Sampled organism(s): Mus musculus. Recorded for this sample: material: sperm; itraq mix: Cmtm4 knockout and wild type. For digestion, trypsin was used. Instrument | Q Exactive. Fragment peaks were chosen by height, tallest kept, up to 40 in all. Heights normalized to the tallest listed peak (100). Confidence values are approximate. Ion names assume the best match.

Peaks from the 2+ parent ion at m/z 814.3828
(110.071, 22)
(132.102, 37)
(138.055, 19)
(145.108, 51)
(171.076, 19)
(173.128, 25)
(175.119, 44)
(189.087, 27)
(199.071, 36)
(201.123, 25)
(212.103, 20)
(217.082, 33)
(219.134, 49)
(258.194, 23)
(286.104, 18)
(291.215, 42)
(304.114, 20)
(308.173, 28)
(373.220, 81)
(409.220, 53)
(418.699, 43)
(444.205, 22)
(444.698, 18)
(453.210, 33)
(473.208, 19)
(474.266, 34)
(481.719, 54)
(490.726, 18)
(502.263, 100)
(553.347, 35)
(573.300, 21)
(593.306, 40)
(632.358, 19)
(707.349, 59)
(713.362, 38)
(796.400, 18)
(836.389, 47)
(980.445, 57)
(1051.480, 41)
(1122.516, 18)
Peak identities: 132.102 y1; 219.134 y2; 308.173 b1; 409.220 b2; 593.306 b4; 707.349 b5; 836.389 b6; 980.445 b8; 1051.480 b9; 1122.516 b10; 201.123 y2-H2O; 286.104 int(SES-H2O); 304.114 int(SES); 145.108 cleaved tag
Best match: (itraq4)-YTPSNESGAAASESL
Chance of being right: 99%
PTMs: an iTRAQ 4-plex tag on the N-terminus; Mass error: +1.0 ppm; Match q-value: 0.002; Source protein: Fructose-bisphosphate aldolase (Aldoart2, A6ZI47); Protein's organism: Mus musculus; Observed mass: 1626.751 Da; Cleavage: one end was not made by the enzyme; Residues the ladder does not order: P3-S4, S7-G8, A11-E13